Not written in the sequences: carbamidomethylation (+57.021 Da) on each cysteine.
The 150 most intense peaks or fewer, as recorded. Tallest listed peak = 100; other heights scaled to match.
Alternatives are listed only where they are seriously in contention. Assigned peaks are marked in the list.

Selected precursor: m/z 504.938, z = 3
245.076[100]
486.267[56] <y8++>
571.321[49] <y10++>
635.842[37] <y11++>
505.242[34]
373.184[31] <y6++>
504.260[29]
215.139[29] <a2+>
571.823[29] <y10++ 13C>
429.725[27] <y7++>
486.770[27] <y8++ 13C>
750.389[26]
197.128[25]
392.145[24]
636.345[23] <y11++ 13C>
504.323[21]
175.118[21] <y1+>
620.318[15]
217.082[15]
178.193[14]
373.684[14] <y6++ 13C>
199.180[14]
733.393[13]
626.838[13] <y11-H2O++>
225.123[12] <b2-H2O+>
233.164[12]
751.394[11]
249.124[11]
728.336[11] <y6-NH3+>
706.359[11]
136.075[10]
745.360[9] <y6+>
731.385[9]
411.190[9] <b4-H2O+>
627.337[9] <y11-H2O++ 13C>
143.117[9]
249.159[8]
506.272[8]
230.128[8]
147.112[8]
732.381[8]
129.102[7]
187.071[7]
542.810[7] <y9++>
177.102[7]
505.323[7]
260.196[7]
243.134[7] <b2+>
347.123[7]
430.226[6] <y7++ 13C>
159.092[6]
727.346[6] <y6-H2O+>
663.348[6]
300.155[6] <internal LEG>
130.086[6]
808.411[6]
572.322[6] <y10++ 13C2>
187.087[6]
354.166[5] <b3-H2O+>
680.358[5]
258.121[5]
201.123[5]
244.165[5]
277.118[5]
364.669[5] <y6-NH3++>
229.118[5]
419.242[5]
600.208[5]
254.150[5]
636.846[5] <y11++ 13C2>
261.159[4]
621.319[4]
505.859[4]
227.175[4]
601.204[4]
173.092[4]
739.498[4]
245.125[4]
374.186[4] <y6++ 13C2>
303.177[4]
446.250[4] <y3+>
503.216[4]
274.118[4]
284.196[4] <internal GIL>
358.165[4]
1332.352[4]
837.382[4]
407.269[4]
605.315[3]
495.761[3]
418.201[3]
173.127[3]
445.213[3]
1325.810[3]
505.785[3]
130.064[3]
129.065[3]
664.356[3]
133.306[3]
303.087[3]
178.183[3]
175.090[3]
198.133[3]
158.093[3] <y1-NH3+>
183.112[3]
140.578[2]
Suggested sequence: ELEGILLPSDRDR [very high, 99%]
Modifications: none
Molecular formula: C64H109N19O23
Calculated monoisotopic mass: 1511.7944 Da
Intensity explained: 41%
Backbone bonds with an ion: 8 of 12
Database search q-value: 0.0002
Protein: Protein OS-9 (OS9, Q13438)
Residues: 439-451
Protein's organism: Homo sapiens
Measured neutral mass: 1511.792 Da
Order taken from the database: E1-L2, P8-D10, R11-D12

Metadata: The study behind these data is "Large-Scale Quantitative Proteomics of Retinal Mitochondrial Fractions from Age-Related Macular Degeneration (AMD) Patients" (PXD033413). The origin of the sample is Homo sapiens. Sample details: material: retinal pigment epithelium, organelle-enriched fraction; clinical group: no AMD (Minnesota Grading System stage 1). Digest: trypsin. The peptides were measured on Orbitrap Fusion Lumos.